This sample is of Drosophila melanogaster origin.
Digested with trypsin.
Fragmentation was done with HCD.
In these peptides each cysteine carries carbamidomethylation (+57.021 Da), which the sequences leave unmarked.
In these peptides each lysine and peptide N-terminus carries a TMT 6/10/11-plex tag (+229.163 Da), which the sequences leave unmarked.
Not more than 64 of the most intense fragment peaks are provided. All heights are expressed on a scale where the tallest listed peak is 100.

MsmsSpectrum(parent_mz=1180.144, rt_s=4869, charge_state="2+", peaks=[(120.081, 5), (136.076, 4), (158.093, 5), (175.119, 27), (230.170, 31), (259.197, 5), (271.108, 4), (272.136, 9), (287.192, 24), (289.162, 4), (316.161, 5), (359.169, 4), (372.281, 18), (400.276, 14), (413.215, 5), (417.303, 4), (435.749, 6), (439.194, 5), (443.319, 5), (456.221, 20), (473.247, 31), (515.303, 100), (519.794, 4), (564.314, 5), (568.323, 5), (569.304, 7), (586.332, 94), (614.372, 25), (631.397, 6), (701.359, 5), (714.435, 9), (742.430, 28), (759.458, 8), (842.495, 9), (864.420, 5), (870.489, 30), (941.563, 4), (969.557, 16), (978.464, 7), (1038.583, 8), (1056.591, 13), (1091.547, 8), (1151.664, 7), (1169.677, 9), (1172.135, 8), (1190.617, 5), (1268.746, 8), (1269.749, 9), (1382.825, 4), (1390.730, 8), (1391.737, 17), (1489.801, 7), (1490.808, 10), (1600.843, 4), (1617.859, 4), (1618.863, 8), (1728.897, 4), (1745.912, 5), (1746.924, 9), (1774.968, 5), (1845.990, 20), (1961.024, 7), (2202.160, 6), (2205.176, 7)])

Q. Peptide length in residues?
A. 19 amino acid residues.

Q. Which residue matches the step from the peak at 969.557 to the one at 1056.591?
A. The spacing comes out at 87.034. That corresponds to serine (S), residue mass 87.032.

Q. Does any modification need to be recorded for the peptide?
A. No reportable modification.

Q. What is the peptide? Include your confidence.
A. GIDVQQVSLVINYDLPSNR (confidence 99%)

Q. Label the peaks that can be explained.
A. 136.076 is imm(Y) | 158.093 is y1-NH3 | 175.119 is y1 | 230.170 is intact tag | 259.197 is a1 | 272.136 is y2-NH3 | 287.192 is b1 | 289.162 is y2 | 359.169 is y3-NH3 | 372.281 is a2 | 400.276 is b2 | 456.221 is y4-NH3 | 473.247 is y4 | 515.303 is b3 | 568.323 is y5-H2O | 569.304 is y5-NH3 | 586.332 is y5 | 614.372 is b4 | 701.359 is y6 | 714.435 is a5 | 742.430 is b5 | 842.495 is a6 | 864.420 is y7 | 870.489 is b6 | 941.563 is a7 | 969.557 is b7 | 978.464 is y8 | 1038.583 is b8-H2O | 1056.591 is b8 | 1091.547 is y9 | 1151.664 is b9-H2O | 1169.677 is b9 | 1190.617 is y10 | 1268.746 is b10 | 1269.749 is b10 13C | 1390.730 is y12 | 1489.801 is y13 | 1490.808 is y13 13C | 1600.843 is y14-NH3 | 1617.859 is y14 | 1618.863 is y14 13C | 1728.897 is y15-NH3 | 1745.912 is y15 | 1746.924 is y15 13C

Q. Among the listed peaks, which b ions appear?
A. b1, b2, b3, b4, b5, b6, b7, b8, b9 and b10.